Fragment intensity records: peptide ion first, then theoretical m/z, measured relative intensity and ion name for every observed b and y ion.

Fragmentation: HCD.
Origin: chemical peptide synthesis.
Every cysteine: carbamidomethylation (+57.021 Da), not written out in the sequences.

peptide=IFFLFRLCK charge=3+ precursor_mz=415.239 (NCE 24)
productMz=147.113 relInt=0.036 annotation=y1
productMz=261.160 relInt=0.147 annotation=b2
productMz=418.744 relInt=0.172 annotation=y6²⁺
productMz=492.278 relInt=1.000 annotation=y7²⁺
productMz=565.813 relInt=0.790 annotation=y8²⁺
productMz=723.397 relInt=0.226 annotation=y5
productMz=836.481 relInt=0.170 annotation=y6

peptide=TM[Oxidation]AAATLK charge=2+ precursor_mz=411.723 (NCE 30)
productMz=147.113 relInt=0.392 annotation=y1
productMz=249.090 relInt=0.200 annotation=b2
productMz=260.197 relInt=0.179 annotation=y2
productMz=320.127 relInt=0.074 annotation=b3
productMz=361.199 relInt=0.053 annotation=y7²⁺
productMz=361.245 relInt=0.126 annotation=y3
productMz=391.165 relInt=0.020 annotation=b4
productMz=432.282 relInt=0.127 annotation=y4
productMz=503.319 relInt=0.200 annotation=y5
productMz=574.356 relInt=1.000 annotation=y6
productMz=721.391 relInt=0.143 annotation=y7

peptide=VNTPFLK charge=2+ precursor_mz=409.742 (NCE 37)
productMz=147.113 relInt=0.509 annotation=y1
productMz=214.119 relInt=0.441 annotation=b2
productMz=252.663 relInt=0.057 annotation=y4²⁺
productMz=260.197 relInt=0.837 annotation=y2
productMz=315.166 relInt=0.035 annotation=b3
productMz=407.265 relInt=0.350 annotation=y3
productMz=504.318 relInt=1.000 annotation=y4
productMz=605.366 relInt=0.187 annotation=y5
productMz=719.409 relInt=0.137 annotation=y6

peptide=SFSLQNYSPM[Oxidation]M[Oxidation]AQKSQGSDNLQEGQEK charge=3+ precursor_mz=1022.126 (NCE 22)
productMz=147.113 relInt=0.062 annotation=y1
productMz=235.108 relInt=0.232 annotation=b2
productMz=322.140 relInt=0.428 annotation=b3
productMz=435.224 relInt=0.195 annotation=b4
productMz=461.235 relInt=0.159 annotation=y4
productMz=563.282 relInt=0.204 annotation=b5
productMz=590.278 relInt=0.188 annotation=y5
productMz=677.325 relInt=0.203 annotation=b6
productMz=774.368 relInt=0.295 annotation=y14²⁺
productMz=823.371 relInt=0.195 annotation=b14²⁺
productMz=831.421 relInt=0.095 annotation=y7
productMz=838.398 relInt=0.119 annotation=y15²⁺
productMz=840.389 relInt=0.362 annotation=b7
productMz=873.916 relInt=0.146 annotation=y16²⁺
productMz=927.421 relInt=0.164 annotation=b8
productMz=930.916 relInt=0.160 annotation=b16²⁺
productMz=945.464 relInt=0.126 annotation=y8
productMz=947.434 relInt=0.100 annotation=y17²⁺
productMz=1020.952 relInt=0.106 annotation=y18²⁺
productMz=1060.457 relInt=0.117 annotation=b19²⁺
productMz=1069.478 relInt=0.676 annotation=y19²⁺
productMz=1112.994 relInt=1.000 annotation=y20²⁺
productMz=1147.523 relInt=0.148 annotation=y10
productMz=1194.526 relInt=0.273 annotation=y21²⁺
productMz=1204.544 relInt=0.324 annotation=y11
productMz=1251.547 relInt=0.485 annotation=y22²⁺
productMz=1315.577 relInt=0.323 annotation=y23²⁺
productMz=1419.635 relInt=0.142 annotation=y13

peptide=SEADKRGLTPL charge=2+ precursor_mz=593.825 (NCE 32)
productMz=132.102 relInt=0.004 annotation=y1
productMz=217.082 relInt=0.481 annotation=b2
productMz=229.155 relInt=1.000 annotation=y2
productMz=288.119 relInt=0.033 annotation=b3
productMz=330.202 relInt=0.084 annotation=y3
productMz=392.756 relInt=0.076 annotation=y7²⁺
productMz=403.146 relInt=0.039 annotation=b4
productMz=429.227 relInt=0.008 annotation=b8²⁺
productMz=450.269 relInt=0.014 annotation=y8²⁺
productMz=479.751 relInt=0.060 annotation=b9²⁺
productMz=485.788 relInt=0.124 annotation=y9²⁺
productMz=528.278 relInt=0.074 annotation=b10²⁺
productMz=550.309 relInt=0.037 annotation=y10²⁺
productMz=656.409 relInt=0.030 annotation=y6
productMz=784.504 relInt=0.102 annotation=y7
productMz=857.448 relInt=0.087 annotation=b8
productMz=899.531 relInt=0.053 annotation=y8
productMz=958.495 relInt=0.193 annotation=b9
productMz=970.568 relInt=0.129 annotation=y9
productMz=1099.611 relInt=0.003 annotation=y10

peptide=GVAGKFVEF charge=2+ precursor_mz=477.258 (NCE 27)
productMz=157.097 relInt=0.560 annotation=b2
productMz=166.086 relInt=0.667 annotation=y1
productMz=228.134 relInt=0.084 annotation=b3
productMz=285.156 relInt=0.010 annotation=b4
productMz=295.129 relInt=0.041 annotation=y2
productMz=394.197 relInt=0.010 annotation=y3
productMz=399.213 relInt=0.029 annotation=y7²⁺
productMz=413.251 relInt=0.038 annotation=b5
productMz=541.266 relInt=0.025 annotation=y4
productMz=560.319 relInt=0.070 annotation=b6
productMz=659.388 relInt=0.177 annotation=b7
productMz=669.361 relInt=0.038 annotation=y5
productMz=726.382 relInt=0.249 annotation=y6
productMz=788.430 relInt=0.271 annotation=b8
productMz=797.419 relInt=1.000 annotation=y7

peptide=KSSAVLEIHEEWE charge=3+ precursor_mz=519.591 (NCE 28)
productMz=148.060 relInt=0.602 annotation=y1
productMz=216.134 relInt=0.022 annotation=b2
productMz=303.166 relInt=0.016 annotation=b3
productMz=334.140 relInt=0.054 annotation=y2
productMz=374.203 relInt=0.052 annotation=b4
productMz=473.272 relInt=0.161 annotation=b5
productMz=483.274 relInt=0.155 annotation=b9²⁺
productMz=547.796 relInt=0.303 annotation=b10²⁺
productMz=586.356 relInt=0.064 annotation=b6
productMz=612.317 relInt=1.000 annotation=b11²⁺
productMz=705.357 relInt=0.238 annotation=b12²⁺
productMz=715.398 relInt=0.079 annotation=b7
productMz=828.483 relInt=0.095 annotation=b8
productMz=842.368 relInt=0.010 annotation=y6
productMz=965.541 relInt=0.038 annotation=b9
productMz=971.411 relInt=0.021 annotation=y7
productMz=1094.584 relInt=0.027 annotation=b10
productMz=1223.627 relInt=0.036 annotation=b11

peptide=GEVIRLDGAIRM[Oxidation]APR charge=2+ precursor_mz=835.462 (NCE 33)
productMz=175.119 relInt=0.169 annotation=y1
productMz=187.071 relInt=0.065 annotation=b2
productMz=272.172 relInt=0.127 annotation=y2
productMz=286.140 relInt=0.185 annotation=b3
productMz=343.209 relInt=0.156 annotation=y3
productMz=399.224 relInt=0.053 annotation=b4
productMz=444.248 relInt=0.051 annotation=y8²⁺
productMz=490.244 relInt=0.081 annotation=y4
productMz=555.325 relInt=0.134 annotation=b5
productMz=590.844 relInt=0.074 annotation=b11²⁺
productMz=668.409 relInt=0.047 annotation=b6
productMz=742.430 relInt=0.150 annotation=y13²⁺
productMz=748.406 relInt=0.112 annotation=b14²⁺
productMz=783.436 relInt=1.000 annotation=b7
productMz=887.488 relInt=0.225 annotation=y8

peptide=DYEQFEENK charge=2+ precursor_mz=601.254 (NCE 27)
productMz=147.113 relInt=0.071 annotation=y1
productMz=261.156 relInt=0.277 annotation=y2
productMz=279.098 relInt=0.746 annotation=b2
productMz=333.658 relInt=0.024 annotation=y5²⁺
productMz=390.198 relInt=0.217 annotation=y3
productMz=397.688 relInt=0.018 annotation=y6²⁺
productMz=408.140 relInt=0.266 annotation=b3
productMz=462.209 relInt=0.046 annotation=y7²⁺
productMz=519.241 relInt=0.367 annotation=y4
productMz=536.199 relInt=0.097 annotation=b4
productMz=543.741 relInt=0.048 annotation=y8²⁺
productMz=666.309 relInt=0.786 annotation=y5
productMz=683.267 relInt=0.068 annotation=b5
productMz=794.368 relInt=0.605 annotation=y6
productMz=812.310 relInt=0.029 annotation=b6
productMz=923.411 relInt=1.000 annotation=y7
productMz=941.352 relInt=0.010 annotation=b7

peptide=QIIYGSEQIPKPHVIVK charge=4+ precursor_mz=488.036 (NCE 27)
productMz=147.113 relInt=0.195 annotation=y1
productMz=242.150 relInt=0.194 annotation=b2
productMz=246.181 relInt=0.063 annotation=y2
productMz=306.536 relInt=0.053 annotation=y8³⁺
productMz=346.726 relInt=0.051 annotation=y6²⁺
productMz=355.234 relInt=0.056 annotation=b3
productMz=359.265 relInt=0.094 annotation=y3
productMz=410.774 relInt=0.045 annotation=y7²⁺
productMz=429.931 relInt=0.052 annotation=y11³⁺
productMz=458.334 relInt=0.042 annotation=y4
productMz=458.942 relInt=0.069 annotation=y12³⁺
productMz=459.300 relInt=1.000 annotation=y8²⁺
productMz=477.949 relInt=0.399 annotation=y13³⁺
productMz=515.842 relInt=0.229 annotation=y9²⁺
productMz=532.303 relInt=0.662 annotation=y14³⁺
productMz=575.319 relInt=0.073 annotation=b5
productMz=579.872 relInt=0.288 annotation=y10²⁺
productMz=687.909 relInt=0.232 annotation=y12²⁺
productMz=692.445 relInt=0.507 annotation=y6
productMz=716.420 relInt=0.790 annotation=y13²⁺
productMz=797.951 relInt=0.393 annotation=y14²⁺
productMz=917.593 relInt=0.258 annotation=y8
productMz=919.452 relInt=0.057 annotation=b8

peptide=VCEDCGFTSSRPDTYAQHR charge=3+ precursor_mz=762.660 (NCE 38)
productMz=175.119 relInt=1.000 annotation=y1
productMz=260.106 relInt=0.555 annotation=b2
productMz=312.178 relInt=0.162 annotation=y2
productMz=440.236 relInt=0.081 annotation=y3
productMz=511.274 relInt=0.102 annotation=y4
productMz=572.286 relInt=0.053 annotation=y9²⁺
productMz=615.802 relInt=0.117 annotation=y10²⁺
productMz=659.318 relInt=0.251 annotation=y11²⁺
productMz=674.337 relInt=0.073 annotation=y5
productMz=709.842 relInt=0.415 annotation=y12²⁺
productMz=775.385 relInt=0.659 annotation=y6
productMz=783.376 relInt=0.288 annotation=y13²⁺
productMz=811.887 relInt=0.647 annotation=y14²⁺
productMz=891.902 relInt=0.870 annotation=y15²⁺
productMz=949.416 relInt=0.668 annotation=y16²⁺
productMz=987.464 relInt=0.563 annotation=y8
productMz=1013.937 relInt=0.652 annotation=y17²⁺
productMz=1093.953 relInt=0.233 annotation=y18²⁺

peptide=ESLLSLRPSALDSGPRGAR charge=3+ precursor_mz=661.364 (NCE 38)
productMz=175.119 relInt=0.101 annotation=y1
productMz=217.082 relInt=0.074 annotation=b2
productMz=246.156 relInt=0.006 annotation=y2
productMz=278.669 relInt=0.016 annotation=y5²⁺
productMz=303.178 relInt=0.036 annotation=y3
productMz=307.180 relInt=0.022 annotation=y6²⁺
productMz=330.166 relInt=0.061 annotation=b3
productMz=350.696 relInt=1.000 annotation=y7²⁺
productMz=408.210 relInt=0.013 annotation=y8²⁺
productMz=443.250 relInt=0.008 annotation=b4
productMz=464.752 relInt=0.006 annotation=y9²⁺
productMz=500.270 relInt=0.027 annotation=y10²⁺
productMz=530.282 relInt=0.005 annotation=b5
productMz=543.786 relInt=0.009 annotation=y11²⁺
productMz=592.313 relInt=0.138 annotation=y12²⁺
productMz=613.353 relInt=0.006 annotation=y6
productMz=700.385 relInt=0.039 annotation=y7
productMz=762.407 relInt=0.141 annotation=b15²⁺
productMz=770.421 relInt=0.021 annotation=y15²⁺
productMz=799.467 relInt=0.021 annotation=b7
productMz=815.412 relInt=0.008 annotation=y8
productMz=826.963 relInt=0.016 annotation=y16²⁺
productMz=840.457 relInt=0.028 annotation=b16²⁺
productMz=868.968 relInt=0.007 annotation=b17²⁺
productMz=904.487 relInt=0.008 annotation=b18²⁺
productMz=1282.700 relInt=0.155 annotation=b12

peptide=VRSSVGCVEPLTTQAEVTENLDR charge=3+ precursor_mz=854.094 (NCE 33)
productMz=175.119 relInt=0.362 annotation=y1
productMz=290.146 relInt=0.055 annotation=y2
productMz=423.219 relInt=0.075 annotation=b8²⁺
productMz=487.740 relInt=0.091 annotation=b9²⁺
productMz=488.241 relInt=0.056 annotation=y8²⁺
productMz=517.273 relInt=0.142 annotation=y4
productMz=529.309 relInt=0.097 annotation=b5
productMz=536.266 relInt=0.101 annotation=b10²⁺
productMz=643.332 relInt=0.095 annotation=b12²⁺
productMz=646.315 relInt=0.158 annotation=y5
productMz=746.361 relInt=0.256 annotation=b7
productMz=747.363 relInt=0.561 annotation=y6
productMz=793.404 relInt=0.136 annotation=b15²⁺
productMz=793.905 relInt=0.099 annotation=y14²⁺
productMz=845.430 relInt=0.257 annotation=b8
productMz=846.432 relInt=0.578 annotation=y7
productMz=974.472 relInt=1.000 annotation=b9
productMz=975.474 relInt=0.938 annotation=y8
productMz=1046.511 relInt=0.573 annotation=y9
productMz=1174.570 relInt=0.210 annotation=y10
productMz=1184.609 relInt=0.194 annotation=b11
productMz=1275.618 relInt=0.185 annotation=y11
productMz=1285.657 relInt=0.074 annotation=b12
productMz=1376.665 relInt=0.133 annotation=y12
productMz=1386.705 relInt=0.093 annotation=b13
productMz=1586.802 relInt=0.123 annotation=y14

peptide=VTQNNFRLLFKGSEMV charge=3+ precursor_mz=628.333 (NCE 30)
productMz=118.086 relInt=0.308 annotation=y1
productMz=201.123 relInt=0.416 annotation=b2
productMz=249.127 relInt=0.136 annotation=y2
productMz=329.182 relInt=0.059 annotation=b3
productMz=590.331 relInt=0.065 annotation=y10²⁺
productMz=650.318 relInt=0.163 annotation=y6
productMz=663.866 relInt=0.078 annotation=y11²⁺
productMz=720.887 relInt=0.124 annotation=y12²⁺
productMz=777.909 relInt=0.566 annotation=y13²⁺
productMz=797.386 relInt=0.141 annotation=y7
productMz=817.936 relInt=0.080 annotation=b14²⁺
productMz=841.938 relInt=0.979 annotation=y14²⁺
productMz=860.437 relInt=0.085 annotation=b7
productMz=883.456 relInt=0.112 annotation=b15²⁺
productMz=892.462 relInt=1.000 annotation=y15²⁺
productMz=973.521 relInt=0.063 annotation=b8
productMz=1086.605 relInt=0.066 annotation=b9